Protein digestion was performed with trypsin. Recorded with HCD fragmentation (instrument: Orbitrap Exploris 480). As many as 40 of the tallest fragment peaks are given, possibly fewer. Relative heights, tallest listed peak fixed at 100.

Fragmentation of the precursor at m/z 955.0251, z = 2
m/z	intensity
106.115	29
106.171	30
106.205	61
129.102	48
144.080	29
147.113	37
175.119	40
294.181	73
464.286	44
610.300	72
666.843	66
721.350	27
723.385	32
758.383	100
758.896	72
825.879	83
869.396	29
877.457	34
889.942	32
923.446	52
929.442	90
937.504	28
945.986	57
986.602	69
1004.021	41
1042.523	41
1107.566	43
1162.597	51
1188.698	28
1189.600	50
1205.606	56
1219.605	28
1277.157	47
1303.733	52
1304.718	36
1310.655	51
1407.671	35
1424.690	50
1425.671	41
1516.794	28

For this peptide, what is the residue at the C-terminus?
K = lysine.

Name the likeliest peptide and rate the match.
YGLGSKDTTPAQIIAVFK
Certainty: 99%

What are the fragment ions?
294.181: y2, 610.300: b12++, 758.896: b15++, 986.602: y9, 666.843: b13++, 1303.733: y12, 923.446: b9, 129.102: y1-H2O, 464.286: y4, 147.113: y1, 723.385: b14++, 1188.698: y11, 1516.794: b15, 1219.605: b12, 721.350: b7

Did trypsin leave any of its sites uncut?
1 missed: after K6.